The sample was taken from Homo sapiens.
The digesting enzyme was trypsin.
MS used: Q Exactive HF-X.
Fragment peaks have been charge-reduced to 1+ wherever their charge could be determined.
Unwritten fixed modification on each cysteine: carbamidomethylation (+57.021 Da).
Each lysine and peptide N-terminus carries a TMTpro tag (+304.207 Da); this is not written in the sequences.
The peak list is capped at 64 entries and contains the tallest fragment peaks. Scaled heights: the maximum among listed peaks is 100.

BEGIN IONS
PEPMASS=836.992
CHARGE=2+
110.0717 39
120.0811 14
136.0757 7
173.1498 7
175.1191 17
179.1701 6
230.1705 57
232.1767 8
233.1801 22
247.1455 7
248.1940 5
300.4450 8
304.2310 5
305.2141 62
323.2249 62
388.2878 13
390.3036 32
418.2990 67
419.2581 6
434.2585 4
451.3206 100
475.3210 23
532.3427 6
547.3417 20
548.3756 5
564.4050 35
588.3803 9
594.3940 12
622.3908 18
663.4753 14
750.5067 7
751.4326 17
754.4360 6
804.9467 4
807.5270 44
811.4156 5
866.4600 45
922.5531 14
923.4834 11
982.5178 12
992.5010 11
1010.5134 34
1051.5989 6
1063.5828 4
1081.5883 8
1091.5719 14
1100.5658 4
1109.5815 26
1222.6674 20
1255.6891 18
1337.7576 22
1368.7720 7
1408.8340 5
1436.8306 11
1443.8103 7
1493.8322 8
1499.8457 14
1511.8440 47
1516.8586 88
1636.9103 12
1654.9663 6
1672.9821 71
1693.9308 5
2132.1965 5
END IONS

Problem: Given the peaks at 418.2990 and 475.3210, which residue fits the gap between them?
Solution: Between the peaks lies a gap of 57.0220, matching glycine (G), for which the residue mass is 57.0215.

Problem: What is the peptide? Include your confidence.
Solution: LGFEDGSVLK (99%)

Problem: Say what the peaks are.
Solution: {"immonium F": 120.0811, "whole tag": 305.2141, "a(1)": 390.3036, "b(1)": 418.2990, "y(1)": 451.3206, "b(2)": 475.3210, "y(2)": 564.4050, "a(3)": 594.3940, "b(3)": 622.3908, "y(3)": 663.4753, "y(4)": 750.5067, "b(4)": 751.4326, "y(5)": 807.5270, "b(5)": 866.4600, "y(6)": 922.5531, "b(6)": 923.4834, "a(7)": 982.5178, "b(7)-H2O": 992.5010, "b(7)": 1010.5134, "y(7)": 1051.5989, "a(8)": 1081.5883, "b(8)-H2O": 1091.5719, "b(8)": 1109.5815, "b(9)": 1222.6674, "y(9)": 1255.6891, "prec": 1672.9821}

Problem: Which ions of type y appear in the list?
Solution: y1, y2, y3, y4, y5, y6, y7 and y9.